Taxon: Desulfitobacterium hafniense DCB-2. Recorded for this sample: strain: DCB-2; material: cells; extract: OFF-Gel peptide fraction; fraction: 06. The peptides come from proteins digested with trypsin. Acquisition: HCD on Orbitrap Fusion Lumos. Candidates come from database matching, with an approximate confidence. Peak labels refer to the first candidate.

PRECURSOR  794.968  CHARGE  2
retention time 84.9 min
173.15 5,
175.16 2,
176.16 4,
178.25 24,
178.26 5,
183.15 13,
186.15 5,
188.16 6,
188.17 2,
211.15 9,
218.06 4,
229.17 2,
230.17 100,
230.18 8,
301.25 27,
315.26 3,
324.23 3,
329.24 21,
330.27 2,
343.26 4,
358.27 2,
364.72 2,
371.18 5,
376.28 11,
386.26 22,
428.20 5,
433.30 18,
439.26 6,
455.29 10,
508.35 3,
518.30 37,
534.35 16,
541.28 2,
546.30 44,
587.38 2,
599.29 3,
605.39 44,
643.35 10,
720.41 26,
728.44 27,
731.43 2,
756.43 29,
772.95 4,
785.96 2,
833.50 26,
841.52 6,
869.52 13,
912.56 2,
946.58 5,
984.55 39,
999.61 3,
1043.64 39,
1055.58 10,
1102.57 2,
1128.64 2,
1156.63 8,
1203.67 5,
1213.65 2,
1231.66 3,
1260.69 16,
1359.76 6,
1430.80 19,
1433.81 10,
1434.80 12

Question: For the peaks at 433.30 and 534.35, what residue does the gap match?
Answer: Gap of 101.05 observed, consistent with residue mass 101.05 for threonine (T).

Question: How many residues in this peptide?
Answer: 11 residues in total.

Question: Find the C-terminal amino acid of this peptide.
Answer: Lysine, i.e. K.

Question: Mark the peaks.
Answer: 376.28 y1 +K(tmt) | 433.30 y2 +G | 534.35 y3 +T | 605.39 y4 +A | 720.41 y5 +D | 833.50 y6 +I | 946.58 y7 +I | 1043.64 y8 +P | 1203.67 y9 +C(cam) | 1260.69 y10 +G | 329.24 b1 +(tmt)-V | 386.26 b2 +G | 546.30 b3 +C(cam) | 643.35 b4 +P | 756.43 b5 +I | 869.52 b6 +I | 984.55 b7 +D | 1055.58 b8 +A | 1156.63 b9 +T | 1213.65 b10 +G | 587.38 y4-H2O | 301.25 a1 | 358.27 a2 | 518.30 a3 | 728.44 a5 | 841.52 a6 | 1128.64 a9 | 785.96 precursor-H2O^2 | 183.15 int(PI-CO) | 211.15 int(PI) | 218.06 int(GC(cam)) | 324.23 int(PII) | 371.18 int(C(cam)PI) | 428.20 int(GC(cam)PI) | 439.26 int(PIID) | 230.17 whole tag

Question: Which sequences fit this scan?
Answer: (tmt)-VGC(cam)PIIDATGK(tmt), almost certain

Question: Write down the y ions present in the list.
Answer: y1, y2, y3, y4, y5, y6, y7, y8, y9 and y10.

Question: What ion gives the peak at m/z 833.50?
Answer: At m/z 833.50 the ion is y6, which denotes the last 6 residues (IDATGK), charge 1+.